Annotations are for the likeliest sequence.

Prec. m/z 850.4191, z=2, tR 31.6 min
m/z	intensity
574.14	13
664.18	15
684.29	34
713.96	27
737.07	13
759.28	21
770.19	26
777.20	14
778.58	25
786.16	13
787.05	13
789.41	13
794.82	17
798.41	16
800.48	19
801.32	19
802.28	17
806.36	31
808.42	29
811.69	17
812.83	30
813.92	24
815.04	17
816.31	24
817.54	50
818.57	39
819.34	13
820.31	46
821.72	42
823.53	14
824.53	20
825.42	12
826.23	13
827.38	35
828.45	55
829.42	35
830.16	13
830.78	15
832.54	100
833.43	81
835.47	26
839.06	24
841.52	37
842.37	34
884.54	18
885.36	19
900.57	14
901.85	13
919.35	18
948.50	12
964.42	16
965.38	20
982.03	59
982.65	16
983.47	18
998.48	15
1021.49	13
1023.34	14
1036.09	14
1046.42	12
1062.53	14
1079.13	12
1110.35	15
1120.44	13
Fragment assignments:
684.29 y(6)+
982.65 y(9)+ +QGL
885.36 b(8)-H2O+
998.48 b(9)-H2O+
841.52 p-H2O++
Matches:
1. WSSNDKQGLSYSSLK: very likely, 90%
Elemental formula: C74H114N20O26
Monoisotopic mass: 1698.8213 Da
Bond coverage: 2 of 14
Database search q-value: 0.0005
Protein match: Interleukin-1 receptor accessory protein (Il1rap, Q61730)
Neutral mass: 1698.824 Da

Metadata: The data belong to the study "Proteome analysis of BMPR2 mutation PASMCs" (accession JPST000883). Species sampled: Mus musculus. Digestion enzyme: trypsin. MS used: Orbitrap Fusion ETD. Low-resolution MS/MS; allow 0.5 m/z on fragment masses.